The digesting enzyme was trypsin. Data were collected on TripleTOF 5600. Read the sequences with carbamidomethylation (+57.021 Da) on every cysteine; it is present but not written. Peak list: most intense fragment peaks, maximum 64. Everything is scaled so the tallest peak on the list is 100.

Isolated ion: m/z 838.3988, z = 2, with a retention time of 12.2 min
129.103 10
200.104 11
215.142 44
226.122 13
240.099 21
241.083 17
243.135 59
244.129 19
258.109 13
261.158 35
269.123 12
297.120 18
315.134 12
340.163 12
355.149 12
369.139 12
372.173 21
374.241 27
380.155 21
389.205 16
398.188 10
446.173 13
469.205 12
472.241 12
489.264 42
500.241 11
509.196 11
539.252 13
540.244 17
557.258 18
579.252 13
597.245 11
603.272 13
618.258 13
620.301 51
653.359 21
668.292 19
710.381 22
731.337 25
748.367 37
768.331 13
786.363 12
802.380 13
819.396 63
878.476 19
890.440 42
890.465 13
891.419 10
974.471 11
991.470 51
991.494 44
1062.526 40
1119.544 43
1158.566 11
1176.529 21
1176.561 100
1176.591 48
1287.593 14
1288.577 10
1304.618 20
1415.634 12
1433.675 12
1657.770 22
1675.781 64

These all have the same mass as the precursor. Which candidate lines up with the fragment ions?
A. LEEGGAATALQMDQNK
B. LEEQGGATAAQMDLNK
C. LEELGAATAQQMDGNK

B = LEEQGGATAAQMDLNK. The matched b and y ions number 9 for A, 19 for B and 6 for C.

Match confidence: confident
Fragment assignments:
  129.103 y1-H2O
  200.104 AQ internal
  215.142 a2
  240.099 EQ-H2O internal
  243.135 b2
  244.129 y2-NH3
  258.109 EQ internal
  261.158 y2
  372.173 b3
  374.241 y3
  446.173 AQMD internal
  472.241 y4-NH3
  489.264 y4
  500.241 b4
  539.252 b5-H2O
  557.258 b5
  597.245 b6-NH3
  603.272 y5-NH3
  620.301 y5
  668.292 b7-NH3
  731.337 y6-NH3
  748.367 y6
  786.363 b8
  802.380 y7-NH3
  819.396 y7
  890.440 y8
  974.471 y9-NH3
  991.494 y9
  1062.526 y10
  1119.544 y11
  1158.566 y12-H2O
  1176.561 y12
  1287.593 y13-NH3
  1304.618 y13
  1415.634 b14
  1433.675 y14